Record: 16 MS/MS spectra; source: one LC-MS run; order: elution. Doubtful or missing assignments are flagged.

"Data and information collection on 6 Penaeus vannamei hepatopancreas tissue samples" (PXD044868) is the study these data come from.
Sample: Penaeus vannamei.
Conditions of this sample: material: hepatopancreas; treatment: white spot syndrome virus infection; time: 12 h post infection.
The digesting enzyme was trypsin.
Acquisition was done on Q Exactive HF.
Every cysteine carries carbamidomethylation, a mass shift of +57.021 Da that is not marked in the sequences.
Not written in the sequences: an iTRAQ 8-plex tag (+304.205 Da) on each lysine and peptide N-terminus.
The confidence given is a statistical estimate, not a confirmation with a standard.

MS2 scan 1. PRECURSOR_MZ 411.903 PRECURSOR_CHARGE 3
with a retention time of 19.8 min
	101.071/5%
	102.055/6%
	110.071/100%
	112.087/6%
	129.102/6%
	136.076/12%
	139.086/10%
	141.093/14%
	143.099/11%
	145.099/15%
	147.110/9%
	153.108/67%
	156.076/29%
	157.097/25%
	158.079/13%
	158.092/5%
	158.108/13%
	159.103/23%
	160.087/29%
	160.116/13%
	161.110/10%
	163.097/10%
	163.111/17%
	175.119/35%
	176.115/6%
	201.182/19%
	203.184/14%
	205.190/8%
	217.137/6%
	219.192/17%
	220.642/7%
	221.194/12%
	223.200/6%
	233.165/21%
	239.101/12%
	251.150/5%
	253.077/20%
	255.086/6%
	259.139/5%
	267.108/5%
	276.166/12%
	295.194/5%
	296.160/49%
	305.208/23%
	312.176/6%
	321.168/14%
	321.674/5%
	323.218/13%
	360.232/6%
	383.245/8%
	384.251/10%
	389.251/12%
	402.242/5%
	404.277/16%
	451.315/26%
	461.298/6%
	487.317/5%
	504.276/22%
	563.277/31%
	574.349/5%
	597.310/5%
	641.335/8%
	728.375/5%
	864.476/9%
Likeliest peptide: VTSHDLTR selected as M+1, probability 99%
Monoisotopic mass: 1231.6828 Da
Explained intensity: 26%
Labelled peaks:
H immonium: 110.071
R-17 immonium: 112.087
y(1)-17: 158.092
y(1): 175.119
y(2)-17: 259.139
y(2): 276.166
y(5)^2: 321.168
y(3): 389.251
b(1): 404.277
b(2)-18: 487.317
y(4): 504.276
b(3)-18: 574.349
y(5): 641.335
y(6): 728.375

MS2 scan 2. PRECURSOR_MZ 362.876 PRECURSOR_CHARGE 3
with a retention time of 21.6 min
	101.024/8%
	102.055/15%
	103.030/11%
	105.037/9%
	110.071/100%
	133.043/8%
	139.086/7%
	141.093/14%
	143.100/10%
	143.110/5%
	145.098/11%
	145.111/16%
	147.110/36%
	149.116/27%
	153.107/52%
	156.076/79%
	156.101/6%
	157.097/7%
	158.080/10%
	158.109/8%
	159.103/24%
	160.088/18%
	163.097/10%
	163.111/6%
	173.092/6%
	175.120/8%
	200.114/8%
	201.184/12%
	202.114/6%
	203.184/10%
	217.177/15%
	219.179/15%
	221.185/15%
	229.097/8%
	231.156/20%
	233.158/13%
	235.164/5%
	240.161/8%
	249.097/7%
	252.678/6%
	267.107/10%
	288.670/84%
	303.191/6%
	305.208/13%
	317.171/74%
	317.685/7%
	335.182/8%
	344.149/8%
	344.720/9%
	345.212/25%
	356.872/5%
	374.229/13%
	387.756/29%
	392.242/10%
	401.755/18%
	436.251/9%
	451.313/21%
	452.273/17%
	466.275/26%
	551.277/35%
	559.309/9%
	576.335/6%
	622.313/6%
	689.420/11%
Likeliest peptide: AAEIIEH, probability 25%
Labelled peaks:
E immonium: 102.055
H immonium: 110.071
y(1): 156.076
y(2)-18: 267.107
prec-18^3: 356.872
b(3): 576.335
y(5)-18: 622.313
b(4): 689.420

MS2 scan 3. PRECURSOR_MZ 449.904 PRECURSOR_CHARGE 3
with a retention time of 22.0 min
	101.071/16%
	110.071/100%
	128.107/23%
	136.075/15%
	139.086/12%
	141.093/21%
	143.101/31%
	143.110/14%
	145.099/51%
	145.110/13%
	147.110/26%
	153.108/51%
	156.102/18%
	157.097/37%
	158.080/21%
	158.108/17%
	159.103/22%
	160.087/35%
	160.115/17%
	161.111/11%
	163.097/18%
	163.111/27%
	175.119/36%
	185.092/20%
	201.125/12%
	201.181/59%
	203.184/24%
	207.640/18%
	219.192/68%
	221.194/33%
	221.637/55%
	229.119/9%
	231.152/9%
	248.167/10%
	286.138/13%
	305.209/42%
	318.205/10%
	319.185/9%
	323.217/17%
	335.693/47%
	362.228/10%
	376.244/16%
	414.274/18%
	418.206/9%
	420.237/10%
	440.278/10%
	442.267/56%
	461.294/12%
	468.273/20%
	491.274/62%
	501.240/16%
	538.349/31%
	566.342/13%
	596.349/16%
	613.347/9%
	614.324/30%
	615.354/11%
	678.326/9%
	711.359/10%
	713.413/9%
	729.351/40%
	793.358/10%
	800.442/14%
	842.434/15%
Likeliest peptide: HIDIM(ox)NER, probability 95%
Monoisotopic mass: 1346.6919 Da
Explained intensity: 29%
Labelled peaks:
H immonium: 110.071
y(1): 175.119
b(1)^2: 221.637
b(3)^2: 335.693
a(1): 414.274
y(3): 418.206
b(1): 442.267
y(4)-64: 501.240
y(5)-64: 614.324
y(5): 678.326
y(6)-64: 729.351
y(6): 793.358
y(7)-64: 842.434

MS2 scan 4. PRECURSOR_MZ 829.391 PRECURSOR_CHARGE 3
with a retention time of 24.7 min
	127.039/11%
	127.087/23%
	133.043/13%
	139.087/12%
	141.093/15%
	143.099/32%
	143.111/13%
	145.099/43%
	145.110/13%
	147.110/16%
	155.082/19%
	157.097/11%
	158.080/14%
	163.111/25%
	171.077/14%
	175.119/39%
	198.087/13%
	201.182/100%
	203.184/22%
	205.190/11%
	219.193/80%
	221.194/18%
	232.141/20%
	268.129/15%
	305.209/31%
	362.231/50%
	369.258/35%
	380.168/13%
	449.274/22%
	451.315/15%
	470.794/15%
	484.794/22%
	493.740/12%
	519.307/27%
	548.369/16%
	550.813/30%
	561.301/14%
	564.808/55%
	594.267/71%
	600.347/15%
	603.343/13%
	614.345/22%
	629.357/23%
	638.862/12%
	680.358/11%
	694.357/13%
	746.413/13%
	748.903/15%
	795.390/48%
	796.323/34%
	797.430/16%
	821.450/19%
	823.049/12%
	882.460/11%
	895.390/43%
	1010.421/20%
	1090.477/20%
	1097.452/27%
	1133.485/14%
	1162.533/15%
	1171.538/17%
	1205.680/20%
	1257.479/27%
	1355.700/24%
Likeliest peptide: KCACVCSDVSDCTTGR selected as M+2, probability 99%
Monoisotopic mass: 2483.1487 Da
Explained intensity: 34%
Labelled peaks:
C(cam) immonium: 133.043
y(1): 175.119
y(2): 232.141
b(1)^2: 369.258
b(2)^2: 449.274
b(3)^2: 484.794
b(4)^2: 564.808
y(5): 594.267
b(5)^2: 614.345
b(6)^2: 694.357
b(8)^2: 795.390
y(7): 796.323
prec-17^3: 823.049
y(8): 895.390
y(9): 1010.421
y(10): 1097.452
y(11): 1257.479

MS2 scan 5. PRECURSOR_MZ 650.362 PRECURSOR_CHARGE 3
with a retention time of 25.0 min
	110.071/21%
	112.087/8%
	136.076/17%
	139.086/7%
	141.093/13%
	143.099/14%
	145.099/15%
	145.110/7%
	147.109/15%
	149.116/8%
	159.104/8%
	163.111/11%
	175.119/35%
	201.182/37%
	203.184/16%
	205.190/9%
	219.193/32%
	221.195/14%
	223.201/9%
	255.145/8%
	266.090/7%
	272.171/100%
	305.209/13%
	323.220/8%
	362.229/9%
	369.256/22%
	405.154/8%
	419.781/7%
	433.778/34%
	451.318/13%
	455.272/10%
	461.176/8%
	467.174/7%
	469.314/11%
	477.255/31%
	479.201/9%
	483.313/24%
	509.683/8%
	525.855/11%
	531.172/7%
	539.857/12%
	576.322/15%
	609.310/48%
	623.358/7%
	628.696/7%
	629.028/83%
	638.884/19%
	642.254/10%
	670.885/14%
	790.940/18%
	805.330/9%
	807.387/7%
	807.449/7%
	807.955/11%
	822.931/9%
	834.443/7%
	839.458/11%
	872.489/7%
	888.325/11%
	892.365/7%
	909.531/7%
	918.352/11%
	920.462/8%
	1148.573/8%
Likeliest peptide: KEVIM(ox)DHAEPR, probability 99%
Monoisotopic mass: 1948.0662 Da
Explained intensity: 43%
Labelled peaks:
H immonium: 110.071
R-17 immonium: 112.087
y(1): 175.119
y(2)-17: 255.145
y(2): 272.171
b(1)^2: 369.256
b(2)^2: 433.778
b(3)^2: 483.313
b(4)^2: 539.857
y(5): 609.310
prec-64^3: 629.028
b(6)^2: 670.885
b(9)^2: 839.458
y(8)-64: 920.462
y(10)-64: 1148.573

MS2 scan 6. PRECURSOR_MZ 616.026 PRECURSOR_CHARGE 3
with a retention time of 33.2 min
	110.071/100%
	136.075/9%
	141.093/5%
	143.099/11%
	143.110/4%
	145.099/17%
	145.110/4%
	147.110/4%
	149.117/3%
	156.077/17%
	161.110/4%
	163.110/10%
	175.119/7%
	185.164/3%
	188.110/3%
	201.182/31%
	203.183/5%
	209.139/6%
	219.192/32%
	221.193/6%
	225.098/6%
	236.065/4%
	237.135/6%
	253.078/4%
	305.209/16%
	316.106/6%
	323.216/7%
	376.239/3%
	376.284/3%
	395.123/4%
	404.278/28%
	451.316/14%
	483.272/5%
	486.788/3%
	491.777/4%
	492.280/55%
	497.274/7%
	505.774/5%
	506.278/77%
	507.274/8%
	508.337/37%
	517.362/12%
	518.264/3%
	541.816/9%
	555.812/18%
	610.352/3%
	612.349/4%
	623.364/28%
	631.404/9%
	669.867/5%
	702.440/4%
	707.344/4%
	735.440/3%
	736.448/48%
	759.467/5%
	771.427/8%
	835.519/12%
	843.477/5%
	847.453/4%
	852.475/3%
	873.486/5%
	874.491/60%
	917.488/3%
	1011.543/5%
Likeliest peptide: VINAGDHVIN(deam)GK, probability 99%
Monoisotopic mass: 1845.0570 Da
Explained intensity: 61%
Labelled peaks:
H immonium: 110.071
int. HV-28: 209.139
int. HV: 237.135
tag ion: 305.209
a(1): 376.284
b(1): 404.278
y(1): 451.316
y(6)^2: 486.788
b(7)-18^2: 497.274
b(7)^2: 506.278
y(2): 508.337
b(2): 517.362
b(8)^2: 555.812
prec-17^3: 610.352
b(9)^2: 612.349
y(3): 623.364
b(3): 631.404
b(10)^2: 669.867
b(4): 702.440
y(4): 736.448
b(5): 759.467
y(5): 835.519
b(6): 874.491
b(7): 1011.543

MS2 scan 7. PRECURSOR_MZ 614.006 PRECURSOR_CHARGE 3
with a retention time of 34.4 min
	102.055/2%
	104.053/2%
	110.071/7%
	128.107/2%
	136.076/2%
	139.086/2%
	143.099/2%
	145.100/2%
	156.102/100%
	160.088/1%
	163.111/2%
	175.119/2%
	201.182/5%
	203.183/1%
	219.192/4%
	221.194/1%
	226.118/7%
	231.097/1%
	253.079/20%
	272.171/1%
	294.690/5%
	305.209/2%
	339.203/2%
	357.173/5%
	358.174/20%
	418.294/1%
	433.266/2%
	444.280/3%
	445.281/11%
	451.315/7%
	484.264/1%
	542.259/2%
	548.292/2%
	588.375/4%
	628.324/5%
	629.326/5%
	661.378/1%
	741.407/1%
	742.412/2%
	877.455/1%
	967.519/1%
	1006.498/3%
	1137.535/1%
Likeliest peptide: QDISEEMLHK selected as M+2, probability 90%
Monoisotopic mass: 1836.9865 Da
Explained intensity: 15%
Labelled peaks:
E immonium: 102.055
M immonium: 104.053
H immonium: 110.071
y(2)^2: 294.690
tag ion: 305.209
b(1): 433.266
y(1): 451.315
b(2): 548.292
y(2): 588.375
b(3): 661.378
b(5): 877.455
b(6): 1006.498
b(7): 1137.535

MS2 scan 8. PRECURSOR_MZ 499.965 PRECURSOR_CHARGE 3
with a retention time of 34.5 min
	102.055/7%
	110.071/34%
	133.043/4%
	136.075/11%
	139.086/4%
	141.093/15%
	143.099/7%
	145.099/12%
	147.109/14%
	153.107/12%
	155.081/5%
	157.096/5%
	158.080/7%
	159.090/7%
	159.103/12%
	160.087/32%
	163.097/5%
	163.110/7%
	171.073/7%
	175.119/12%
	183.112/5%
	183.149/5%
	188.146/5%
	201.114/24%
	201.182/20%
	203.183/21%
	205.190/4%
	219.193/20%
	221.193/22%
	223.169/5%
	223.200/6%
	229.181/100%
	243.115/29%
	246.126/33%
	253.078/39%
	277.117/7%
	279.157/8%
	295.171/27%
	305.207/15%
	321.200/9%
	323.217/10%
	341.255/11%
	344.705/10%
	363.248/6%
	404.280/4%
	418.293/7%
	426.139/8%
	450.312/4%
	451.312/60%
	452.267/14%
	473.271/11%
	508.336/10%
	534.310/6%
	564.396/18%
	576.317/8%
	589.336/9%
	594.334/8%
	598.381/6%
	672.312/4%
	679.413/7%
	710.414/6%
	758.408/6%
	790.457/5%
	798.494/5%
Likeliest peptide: FHVVAMGK selected as M+1, probability 95%
Monoisotopic mass: 1495.8795 Da
Explained intensity: 18%
Labelled peaks:
H immonium: 110.071
b(2)^2: 295.171
b(3)^2: 344.705
y(1): 451.312
y(2): 508.336
b(2): 589.336
y(4): 710.414

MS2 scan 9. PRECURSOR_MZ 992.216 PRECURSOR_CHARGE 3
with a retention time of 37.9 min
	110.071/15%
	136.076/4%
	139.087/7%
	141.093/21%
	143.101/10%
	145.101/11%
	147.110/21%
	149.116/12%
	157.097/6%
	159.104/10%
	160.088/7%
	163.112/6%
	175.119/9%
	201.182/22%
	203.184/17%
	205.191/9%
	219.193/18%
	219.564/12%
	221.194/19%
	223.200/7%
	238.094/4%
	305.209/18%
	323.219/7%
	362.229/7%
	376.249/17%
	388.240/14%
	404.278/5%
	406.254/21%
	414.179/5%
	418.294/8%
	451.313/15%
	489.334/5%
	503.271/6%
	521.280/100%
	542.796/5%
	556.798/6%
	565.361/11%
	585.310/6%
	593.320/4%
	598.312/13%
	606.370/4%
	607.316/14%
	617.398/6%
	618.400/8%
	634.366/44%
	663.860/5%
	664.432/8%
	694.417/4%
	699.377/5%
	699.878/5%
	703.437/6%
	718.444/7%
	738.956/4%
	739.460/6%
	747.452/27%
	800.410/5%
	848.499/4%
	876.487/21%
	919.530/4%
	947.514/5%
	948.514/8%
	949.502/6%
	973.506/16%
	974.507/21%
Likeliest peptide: AIQTPCHTIASN(deam)AGVNASVIVNK, probability 55%; alternatively AIQTPCHTIASNAGVNASVIVNK selected as M+1, probability 30%
Labelled peaks under the best match:
H immonium: 110.071
b(1): 376.249
y(1): 451.313
b(2): 489.334
b(7)^2: 556.798
y(2): 565.361
b(8)-18^2: 598.312
b(8)^2: 607.316
b(3): 617.398
b(9)^2: 663.860
y(3): 664.432
b(10)^2: 699.377
b(10)^2 isotope: 699.878
b(4): 718.444
b(12)^2: 800.410

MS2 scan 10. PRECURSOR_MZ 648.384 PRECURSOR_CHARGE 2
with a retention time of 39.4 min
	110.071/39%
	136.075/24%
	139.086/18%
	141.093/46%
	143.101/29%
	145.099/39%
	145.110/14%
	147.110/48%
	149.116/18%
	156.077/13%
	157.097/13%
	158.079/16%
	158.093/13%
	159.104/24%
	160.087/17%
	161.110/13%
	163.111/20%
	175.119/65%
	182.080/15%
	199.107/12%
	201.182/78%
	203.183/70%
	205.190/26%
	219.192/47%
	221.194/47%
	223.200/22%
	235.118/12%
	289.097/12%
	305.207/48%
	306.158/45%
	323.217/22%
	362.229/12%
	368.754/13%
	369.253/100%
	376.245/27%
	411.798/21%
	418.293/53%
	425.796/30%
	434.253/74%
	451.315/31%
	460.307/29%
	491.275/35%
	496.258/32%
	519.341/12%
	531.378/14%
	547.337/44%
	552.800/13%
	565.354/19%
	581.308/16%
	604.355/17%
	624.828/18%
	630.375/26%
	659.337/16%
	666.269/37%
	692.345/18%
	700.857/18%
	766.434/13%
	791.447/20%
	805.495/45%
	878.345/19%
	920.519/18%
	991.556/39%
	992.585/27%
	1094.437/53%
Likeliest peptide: AN(deam)VVFITAR, probability 30%
Labelled peaks:
y(1)-17: 158.093
y(1): 175.119
b(1): 376.245
b(2): 491.275
y(7): 805.495
y(8): 920.519

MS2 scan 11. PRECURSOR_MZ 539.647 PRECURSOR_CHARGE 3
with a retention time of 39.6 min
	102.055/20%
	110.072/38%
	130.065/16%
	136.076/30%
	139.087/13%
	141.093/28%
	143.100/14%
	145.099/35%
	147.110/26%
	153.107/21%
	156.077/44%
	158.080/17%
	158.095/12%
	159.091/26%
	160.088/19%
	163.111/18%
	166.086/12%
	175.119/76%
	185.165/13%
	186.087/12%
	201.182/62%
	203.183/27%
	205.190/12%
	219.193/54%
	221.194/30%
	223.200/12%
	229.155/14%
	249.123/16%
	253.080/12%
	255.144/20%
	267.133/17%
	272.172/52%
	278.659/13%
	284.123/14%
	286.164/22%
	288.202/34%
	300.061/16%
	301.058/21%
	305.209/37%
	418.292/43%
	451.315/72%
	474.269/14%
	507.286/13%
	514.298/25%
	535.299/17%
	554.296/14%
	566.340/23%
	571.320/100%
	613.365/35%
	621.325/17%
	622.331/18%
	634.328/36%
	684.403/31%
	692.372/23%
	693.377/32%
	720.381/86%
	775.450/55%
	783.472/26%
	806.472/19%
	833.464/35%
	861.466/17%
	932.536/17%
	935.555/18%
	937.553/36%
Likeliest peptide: TEGQIVIPGEIR selected as M+1, probability 99%
Monoisotopic mass: 1614.9248 Da
Explained intensity: 29%
Labelled peaks:
E immonium: 102.055
y(1)-17: 158.095
y(1): 175.119
int. PGE: 284.123
y(5)^2: 286.164
y(2): 288.202
y(4): 474.269
b(2): 535.299
y(5)-17: 554.296
y(5): 571.320
y(6): 684.403
b(4): 720.381
y(7): 783.472
b(5): 833.464
b(6): 932.536

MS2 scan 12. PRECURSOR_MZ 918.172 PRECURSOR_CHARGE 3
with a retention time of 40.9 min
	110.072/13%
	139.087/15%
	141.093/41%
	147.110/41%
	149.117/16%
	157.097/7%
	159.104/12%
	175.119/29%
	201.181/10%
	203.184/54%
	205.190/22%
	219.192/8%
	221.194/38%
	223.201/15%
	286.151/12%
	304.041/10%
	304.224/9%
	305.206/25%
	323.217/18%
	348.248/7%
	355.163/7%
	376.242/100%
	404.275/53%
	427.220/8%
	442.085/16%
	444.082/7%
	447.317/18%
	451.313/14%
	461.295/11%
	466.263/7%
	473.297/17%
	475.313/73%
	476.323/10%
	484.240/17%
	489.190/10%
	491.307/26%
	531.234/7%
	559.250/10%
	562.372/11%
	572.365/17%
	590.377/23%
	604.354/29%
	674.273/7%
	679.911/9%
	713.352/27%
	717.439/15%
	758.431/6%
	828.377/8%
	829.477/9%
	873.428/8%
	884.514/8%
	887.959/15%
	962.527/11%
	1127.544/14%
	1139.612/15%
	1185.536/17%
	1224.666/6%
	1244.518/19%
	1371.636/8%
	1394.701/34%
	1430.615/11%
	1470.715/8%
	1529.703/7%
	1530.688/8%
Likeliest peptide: AVPGEAPKPAVWIDCGIHAR, probability 90%
Monoisotopic mass: 2751.5104 Da
Explained intensity: 26%
Labelled peaks:
H immonium: 110.072
y(1): 175.119
a(1): 348.248
int. PGEA: 355.163
a(2): 447.317
b(2): 475.313
b(3): 572.365
b(8)^2: 679.911
y(6): 713.352
b(5): 758.431
y(7): 828.377
b(6): 829.477
int. PGEAPK: 884.514
y(14)^2: 962.527
y(9): 1127.544
y(18)^2: 1139.612
y(12): 1394.701

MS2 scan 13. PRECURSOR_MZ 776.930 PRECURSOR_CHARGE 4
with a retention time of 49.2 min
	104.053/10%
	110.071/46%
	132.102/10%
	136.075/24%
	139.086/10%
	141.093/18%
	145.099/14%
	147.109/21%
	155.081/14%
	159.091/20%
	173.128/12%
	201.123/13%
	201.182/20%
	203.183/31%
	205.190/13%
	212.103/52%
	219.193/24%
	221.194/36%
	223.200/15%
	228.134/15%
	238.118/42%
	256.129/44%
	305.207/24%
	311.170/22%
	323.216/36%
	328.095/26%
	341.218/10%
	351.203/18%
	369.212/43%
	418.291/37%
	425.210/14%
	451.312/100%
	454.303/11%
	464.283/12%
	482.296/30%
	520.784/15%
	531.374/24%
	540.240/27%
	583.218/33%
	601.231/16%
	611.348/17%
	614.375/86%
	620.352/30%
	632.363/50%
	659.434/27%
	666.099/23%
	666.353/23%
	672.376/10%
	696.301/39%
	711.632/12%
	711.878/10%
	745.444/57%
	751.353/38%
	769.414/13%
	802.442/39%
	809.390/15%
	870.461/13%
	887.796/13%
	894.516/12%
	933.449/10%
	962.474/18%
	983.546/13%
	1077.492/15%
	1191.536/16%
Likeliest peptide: AAANLPPPEVVQITDNSVLTSACK selected as M+1, probability 85%
Monoisotopic mass: 3102.6845 Da
Explained intensity: 16%
Labelled peaks:
y(1): 451.312
y(2): 611.348
b(4): 632.363
b(5): 745.444
y(4): 769.414
y(5): 870.461
y(6): 983.546

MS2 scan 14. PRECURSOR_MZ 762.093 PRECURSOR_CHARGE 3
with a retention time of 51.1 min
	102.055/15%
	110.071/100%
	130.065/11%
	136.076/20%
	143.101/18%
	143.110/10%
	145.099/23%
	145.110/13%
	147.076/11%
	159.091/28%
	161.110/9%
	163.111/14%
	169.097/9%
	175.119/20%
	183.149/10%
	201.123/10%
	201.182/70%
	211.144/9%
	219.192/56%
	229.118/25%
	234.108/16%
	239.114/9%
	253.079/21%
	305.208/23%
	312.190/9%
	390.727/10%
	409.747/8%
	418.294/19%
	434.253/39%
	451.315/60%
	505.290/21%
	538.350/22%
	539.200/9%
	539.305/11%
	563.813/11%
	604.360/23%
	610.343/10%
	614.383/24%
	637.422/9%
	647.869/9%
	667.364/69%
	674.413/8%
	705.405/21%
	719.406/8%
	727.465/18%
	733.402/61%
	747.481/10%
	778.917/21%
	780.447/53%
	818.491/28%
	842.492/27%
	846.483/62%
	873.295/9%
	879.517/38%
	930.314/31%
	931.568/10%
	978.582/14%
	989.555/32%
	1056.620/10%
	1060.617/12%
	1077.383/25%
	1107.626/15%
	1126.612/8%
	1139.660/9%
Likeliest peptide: EAVELPLTHFDLYK selected as M+1, probability 99%
Monoisotopic mass: 2282.2772 Da
Explained intensity: 44%
Labelled peaks:
E immonium: 102.055
H immonium: 110.071
Y immonium: 136.076
int. PLT: 312.190
b(1): 434.253
y(1): 451.315
b(2): 505.290
y(6)^2: 563.813
b(3): 604.360
y(2): 614.383
b(9)^2: 647.869
a(4): 705.405
y(9)^2: 719.406
y(3): 727.465
b(4): 733.402
b(11)^2: 778.917
a(5): 818.491
y(4): 842.492
b(5): 846.483
y(5): 989.555
b(7): 1056.620
y(6): 1126.612
b(8)-18: 1139.660

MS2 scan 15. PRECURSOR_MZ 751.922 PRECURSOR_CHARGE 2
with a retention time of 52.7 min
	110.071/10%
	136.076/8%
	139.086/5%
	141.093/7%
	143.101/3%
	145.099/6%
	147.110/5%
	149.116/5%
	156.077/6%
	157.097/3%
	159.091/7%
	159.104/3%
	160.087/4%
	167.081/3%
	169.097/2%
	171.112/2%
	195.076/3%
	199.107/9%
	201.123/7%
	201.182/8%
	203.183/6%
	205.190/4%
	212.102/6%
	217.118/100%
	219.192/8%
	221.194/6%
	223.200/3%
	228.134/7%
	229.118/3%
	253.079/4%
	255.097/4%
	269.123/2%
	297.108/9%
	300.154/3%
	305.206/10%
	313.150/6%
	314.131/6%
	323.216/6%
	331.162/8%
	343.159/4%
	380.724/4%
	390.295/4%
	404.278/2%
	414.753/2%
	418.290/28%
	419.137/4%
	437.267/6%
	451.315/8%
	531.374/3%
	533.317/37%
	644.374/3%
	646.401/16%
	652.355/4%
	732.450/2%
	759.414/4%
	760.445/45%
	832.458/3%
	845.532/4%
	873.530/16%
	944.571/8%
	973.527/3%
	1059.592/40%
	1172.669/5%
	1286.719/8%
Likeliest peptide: IDINIADINPT, probability 99%
Monoisotopic mass: 1501.8295 Da
Explained intensity: 65%
Labelled peaks:
y(2)-18: 199.107
int. DI-28: 201.123
int. NP: 212.102
y(2): 217.118
int. IN: 228.134
int. DI: 229.118
int. IAD: 300.154
y(3)-18: 313.150
y(3)-17: 314.131
y(3): 331.162
int. DIN: 343.159
a(1): 390.295
b(1): 418.290
b(2): 533.317
b(3): 646.401
a(4): 732.450
b(4): 760.445
a(5): 845.532
b(5): 873.530
b(6): 944.571
b(7): 1059.592
b(8): 1172.669
b(9): 1286.719

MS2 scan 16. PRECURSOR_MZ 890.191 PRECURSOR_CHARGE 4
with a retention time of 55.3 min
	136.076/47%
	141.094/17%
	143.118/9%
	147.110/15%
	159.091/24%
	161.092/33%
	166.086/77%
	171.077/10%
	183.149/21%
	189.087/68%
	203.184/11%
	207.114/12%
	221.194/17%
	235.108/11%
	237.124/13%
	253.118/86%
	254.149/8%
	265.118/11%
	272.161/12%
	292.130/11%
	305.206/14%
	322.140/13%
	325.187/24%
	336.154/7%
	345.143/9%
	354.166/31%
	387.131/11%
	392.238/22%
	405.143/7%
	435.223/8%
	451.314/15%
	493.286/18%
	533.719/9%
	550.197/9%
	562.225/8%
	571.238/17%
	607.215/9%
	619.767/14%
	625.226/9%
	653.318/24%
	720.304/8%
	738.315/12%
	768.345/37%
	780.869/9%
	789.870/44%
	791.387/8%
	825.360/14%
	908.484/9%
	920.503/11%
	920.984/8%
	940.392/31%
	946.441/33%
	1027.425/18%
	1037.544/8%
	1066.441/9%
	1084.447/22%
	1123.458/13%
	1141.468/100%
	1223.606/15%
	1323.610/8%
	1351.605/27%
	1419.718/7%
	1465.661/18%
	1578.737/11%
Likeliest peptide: no peptide assigned